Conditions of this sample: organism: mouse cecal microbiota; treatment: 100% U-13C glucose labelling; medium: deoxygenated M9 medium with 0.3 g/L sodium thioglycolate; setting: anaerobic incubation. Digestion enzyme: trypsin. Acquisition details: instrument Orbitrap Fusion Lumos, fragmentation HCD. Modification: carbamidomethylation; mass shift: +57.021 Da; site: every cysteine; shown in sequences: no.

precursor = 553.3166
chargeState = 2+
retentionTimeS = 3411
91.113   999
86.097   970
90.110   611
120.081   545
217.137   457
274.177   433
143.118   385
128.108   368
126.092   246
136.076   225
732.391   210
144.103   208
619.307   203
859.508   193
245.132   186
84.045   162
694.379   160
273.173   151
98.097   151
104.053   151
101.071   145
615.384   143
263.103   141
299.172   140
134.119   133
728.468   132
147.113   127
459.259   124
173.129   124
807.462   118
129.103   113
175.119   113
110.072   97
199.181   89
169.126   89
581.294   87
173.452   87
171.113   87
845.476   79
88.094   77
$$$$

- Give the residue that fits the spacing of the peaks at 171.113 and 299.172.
  The gap is 128.059, which matches glutamine (Q), residue mass 128.059.

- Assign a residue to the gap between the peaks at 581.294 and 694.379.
  The peaks are 113.085 apart, matching leucine or isoleucine (L/I) with residue mass 113.084.

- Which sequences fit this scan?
  GIQILTDFAK (0.99)

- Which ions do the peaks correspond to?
  86.097 imm(L/I); 120.081 imm(F); 143.118 a2; 84.045 imm(Q-NH3); 694.379 y6; 101.071 imm(Q); 299.172 b3; 147.113 y1; 459.259 y8-H2O²⁺; 807.462 y7; 129.103 y1-H2O; 581.294 y5; 171.113 b2